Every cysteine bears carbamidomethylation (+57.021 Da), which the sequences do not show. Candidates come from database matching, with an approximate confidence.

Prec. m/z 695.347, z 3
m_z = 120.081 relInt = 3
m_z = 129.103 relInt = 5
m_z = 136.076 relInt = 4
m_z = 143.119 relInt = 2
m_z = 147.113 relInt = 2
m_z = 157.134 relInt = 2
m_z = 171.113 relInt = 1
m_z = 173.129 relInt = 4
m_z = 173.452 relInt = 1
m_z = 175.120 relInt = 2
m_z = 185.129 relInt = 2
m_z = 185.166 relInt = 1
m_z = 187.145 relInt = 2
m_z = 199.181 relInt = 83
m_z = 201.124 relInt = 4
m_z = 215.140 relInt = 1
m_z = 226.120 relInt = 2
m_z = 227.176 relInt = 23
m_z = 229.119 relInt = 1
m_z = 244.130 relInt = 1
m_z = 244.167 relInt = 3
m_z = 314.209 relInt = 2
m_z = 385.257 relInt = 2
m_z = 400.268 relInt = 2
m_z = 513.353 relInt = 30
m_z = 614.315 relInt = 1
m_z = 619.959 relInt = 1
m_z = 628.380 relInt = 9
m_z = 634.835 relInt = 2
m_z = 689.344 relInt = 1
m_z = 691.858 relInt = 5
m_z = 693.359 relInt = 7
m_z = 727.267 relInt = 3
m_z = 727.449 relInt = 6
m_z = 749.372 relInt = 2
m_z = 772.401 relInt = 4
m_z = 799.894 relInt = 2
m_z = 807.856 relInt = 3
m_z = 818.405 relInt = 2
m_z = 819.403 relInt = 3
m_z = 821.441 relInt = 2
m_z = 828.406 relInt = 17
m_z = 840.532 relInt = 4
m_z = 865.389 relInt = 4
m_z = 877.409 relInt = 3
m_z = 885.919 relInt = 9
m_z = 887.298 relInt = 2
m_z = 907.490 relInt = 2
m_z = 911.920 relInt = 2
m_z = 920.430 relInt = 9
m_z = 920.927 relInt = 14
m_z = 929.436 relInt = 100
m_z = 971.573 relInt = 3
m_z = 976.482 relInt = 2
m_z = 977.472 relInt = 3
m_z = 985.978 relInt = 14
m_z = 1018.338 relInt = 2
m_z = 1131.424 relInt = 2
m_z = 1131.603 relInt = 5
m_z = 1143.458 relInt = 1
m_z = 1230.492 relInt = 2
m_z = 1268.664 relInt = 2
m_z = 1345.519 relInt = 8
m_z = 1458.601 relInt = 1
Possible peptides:
1. IISDGTDNHCMLVDLRPK (prob. 99%)
Modified residues: only the fixed ones
Chemical formula: C87H146N26O29S2
Calculated monoisotopic mass: 2083.0190 Da
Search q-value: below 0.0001
Measured neutral mass: 2083.019 Da
Residues the ladder does not order: none
Fragment annotation:
  129.103 y1-H2O
  147.113 y1
  173.129 internal-IS-CO
  199.181 a2
  201.124 internal-IS
  227.176 b2
  229.119 internal-DL
  244.167 y2
  314.209 b3
  400.268 y3
  513.353 y4
  619.959 y16 3+
  628.380 y5
  634.835 y10 2+
  689.344 precursor-H2O 3+
  691.858 y11 2+
  727.449 y6
  749.372 y12 2+
  799.894 y13 2+
  819.403 y14-H2O 2+
  828.406 y14 2+
  840.532 y7
  877.409 y15-NH3 2+
  885.919 y15 2+
  920.430 y16-H2O 2+
  920.927 y16-H2O 2+ isotope
  929.436 y16 2+
  971.573 y8
  977.472 y17-NH3 2+
  985.978 y17 2+
  1131.603 y9
  1268.664 y10

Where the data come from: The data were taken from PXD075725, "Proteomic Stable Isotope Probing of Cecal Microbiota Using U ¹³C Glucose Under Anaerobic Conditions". Proteomic stable isotope probing was used to identify active members of mouse cecal microbiota that assimilate carbon from glucose. Cecal microbiota were incubated anaerobically in deoxygenated M9 medium with 100% U-13C glucose, and proteins were analysed by metaproteomics to measure 13C incorporation. The peptides come from proteins digested with trypsin. For these measurements the instrument was Orbitrap Fusion Lumos and fragmentation was done by HCD.